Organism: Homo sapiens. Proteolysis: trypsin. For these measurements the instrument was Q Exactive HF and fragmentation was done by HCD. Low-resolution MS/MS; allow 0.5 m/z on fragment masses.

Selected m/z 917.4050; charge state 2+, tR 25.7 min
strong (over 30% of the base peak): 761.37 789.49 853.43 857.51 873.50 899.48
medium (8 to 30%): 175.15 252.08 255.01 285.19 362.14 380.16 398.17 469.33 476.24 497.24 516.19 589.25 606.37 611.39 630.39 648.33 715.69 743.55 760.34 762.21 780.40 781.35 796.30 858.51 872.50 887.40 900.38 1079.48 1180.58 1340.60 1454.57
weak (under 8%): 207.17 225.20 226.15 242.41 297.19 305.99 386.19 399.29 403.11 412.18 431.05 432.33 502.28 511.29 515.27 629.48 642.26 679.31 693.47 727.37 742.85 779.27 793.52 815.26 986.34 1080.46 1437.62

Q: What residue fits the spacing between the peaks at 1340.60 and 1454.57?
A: The interval measures 113.97 and matches asparagine (N), residue mass 114.04.

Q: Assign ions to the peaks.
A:
175.15,y1
469.33,y3
606.37,y4
1079.48,y9
1180.58,y10
1340.60,y11
1454.57,y12
796.30,y13^2+
380.16,b3
589.25,y4-17
1437.62,y12-17
225.20,b2-18
226.15,b2-17
362.14,b3-18
476.24,b4-18
727.37,a6
1080.46,y9 isotope

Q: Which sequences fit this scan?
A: ELHNC[Carbamidomethyl]TGNSSQHFFR
Confidence: very strong

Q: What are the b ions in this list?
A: b3.

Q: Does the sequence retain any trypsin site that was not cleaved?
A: None were missed.

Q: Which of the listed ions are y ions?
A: y1, y3, y4, y9, y10, y11, y12 and y13.

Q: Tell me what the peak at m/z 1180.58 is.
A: m/z: 1180.58 | Ion: y10 | Description: the last 10 residues (TGNSSQHFFR), charge 1+